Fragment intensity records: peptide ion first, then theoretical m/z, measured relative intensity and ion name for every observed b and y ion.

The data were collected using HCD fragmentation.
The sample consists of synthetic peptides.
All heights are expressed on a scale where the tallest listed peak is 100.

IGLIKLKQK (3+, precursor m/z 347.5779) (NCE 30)
147.113(20) [y1]
171.113(27) [b2]
275.171(19) [y2]
284.197(11) [b3]
322.726(15) [y5^2]
379.268(35) [y6^2]
403.266(21) [y3]
435.810(11) [y7^2]
464.321(100) [y8^2]
516.350(47) [y4]
525.376(17) [b5]
644.445(62) [y5]
757.529(28) [y6]

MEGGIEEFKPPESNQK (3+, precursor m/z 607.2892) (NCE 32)
147.113(9) [y1]
261.090(28) [b2]
275.171(3) [y2]
318.112(5) [b3]
351.674(2) [y6^2]
375.133(4) [b4]
389.214(2) [y3]
400.201(22) [y7^2]
464.248(3) [y8^2]
476.246(9) [y4]
488.217(1) [b5]
537.783(2) [y9^2]
602.304(4) [y10^2]
605.289(6) [y5]
666.825(12) [y11^2]
702.342(15) [y6]
723.367(4) [y12^2]
751.878(5) [y13^2]
780.389(58) [y14^2]
799.394(100) [y7]
844.910(28) [y15^2]
927.489(11) [y8]
1074.558(8) [y9]
1203.600(4) [y10]
1332.643(3) [y11]

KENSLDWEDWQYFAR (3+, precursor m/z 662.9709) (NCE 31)
175.119(16) [y1]
246.156(17) [y2]
258.145(3) [b2]
372.188(2) [b3]
393.224(33) [y3]
435.716(3) [y6^2]
437.209(3) [b7^2]
459.220(3) [b4]
556.288(100) [y4]
559.243(3) [b9^2]
572.304(14) [b5]
652.283(5) [b10^2]
684.346(64) [y5]
687.331(44) [b6]
716.312(2) [b11^2]
870.426(31) [y6]
873.410(27) [b7]
985.453(44) [y7]
1002.453(10) [b8]
1114.495(8) [y8]
1117.480(41) [b9]
1303.559(5) [b10]

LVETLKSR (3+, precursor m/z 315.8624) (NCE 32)
175.119(32) [y1]
213.160(3) [b2]
252.169(9) [y4^2]
262.151(60) [y2]
302.692(17) [y5^2]
367.214(9) [y6^2]
390.246(85) [y3]
416.748(5) [y7^2]
503.330(64) [y4]
604.378(100) [y5]
733.420(53) [y6]

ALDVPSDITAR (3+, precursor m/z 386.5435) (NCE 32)
175.119(100) [y1]
185.128(51) [b2]
246.156(27) [y2]
300.155(79) [b3]
347.204(42) [y3]
380.203(51) [y7^2]
399.224(8) [b4]
460.288(54) [y4]
575.315(37) [y5]
662.347(64) [y6]
759.400(35) [y7]

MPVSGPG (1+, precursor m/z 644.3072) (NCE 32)
173.092(61) [y2]
229.101(28) [b2]
230.114(21) [y3]
317.146(25) [y4]
328.169(100) [b3]
415.201(34) [b4]
416.214(3) [y5]
472.222(27) [b5]
513.267(42) [y6]

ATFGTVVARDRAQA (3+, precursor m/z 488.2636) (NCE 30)
173.092(10) [b2]
443.746(3) [y8^2]
445.252(2) [y4]
493.281(4) [y9^2]
543.804(10) [y10^2]
572.315(69) [y11^2]
645.849(100) [y12^2]
687.368(3) [b13^2]
696.373(9) [y13^2]

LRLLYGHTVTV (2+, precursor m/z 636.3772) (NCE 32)
110.071(18) [imm. H]
118.086(1) [y1]
219.134(20) [y2]
270.192(3) [b2]
427.256(69) [b7^2]
477.780(100) [b8^2]
496.361(7) [b4]
527.314(20) [b9^2]
577.838(17) [b10^2]
613.330(1) [y6]
659.424(11) [b5]
716.445(37) [b6]
853.504(23) [b7]
954.552(8) [b8]
1053.620(6) [b9]